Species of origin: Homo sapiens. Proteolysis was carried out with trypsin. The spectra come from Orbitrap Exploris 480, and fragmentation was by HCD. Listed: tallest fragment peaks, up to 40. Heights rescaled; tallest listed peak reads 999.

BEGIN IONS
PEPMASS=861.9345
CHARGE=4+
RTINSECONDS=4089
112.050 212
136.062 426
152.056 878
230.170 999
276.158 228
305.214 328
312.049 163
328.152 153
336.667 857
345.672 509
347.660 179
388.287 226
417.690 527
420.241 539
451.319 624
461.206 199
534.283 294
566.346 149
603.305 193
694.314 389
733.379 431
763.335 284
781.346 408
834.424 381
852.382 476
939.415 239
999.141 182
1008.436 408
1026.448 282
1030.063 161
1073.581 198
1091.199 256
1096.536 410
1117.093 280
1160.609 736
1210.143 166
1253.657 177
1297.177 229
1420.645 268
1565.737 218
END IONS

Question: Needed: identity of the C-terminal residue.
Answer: Lysine (K)

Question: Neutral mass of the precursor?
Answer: Neutral mass: 3443.709 Da; formula: (m/z − 1.00728) × 4.

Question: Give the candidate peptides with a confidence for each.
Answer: (tmtpro)-DNC(cam)SASSVSSSSSTLEREEK(tmtpro)EDK(tmtpro) (0.99)

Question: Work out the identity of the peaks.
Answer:
* 451.319 = y1
* 566.346 = y2
* 1030.063 = y12++
* 1073.581 = y13++
* 1117.093 = y14++
* 1160.609 = y15++
* 1210.143 = y16++
* 1253.657 = y17++
* 1297.177 = y18++
* 420.241 = b1
* 534.283 = b2
* 694.314 = b3
* 781.346 = b4
* 852.382 = b5
* 939.415 = b6
* 1026.448 = b7
* 763.335 = b4-H2O
* 1008.436 = b7-H2O
* 305.214 = intact tag

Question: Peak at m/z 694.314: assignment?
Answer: m/z 694.314 = b3; the first 3 residues (DNC), charge 1+.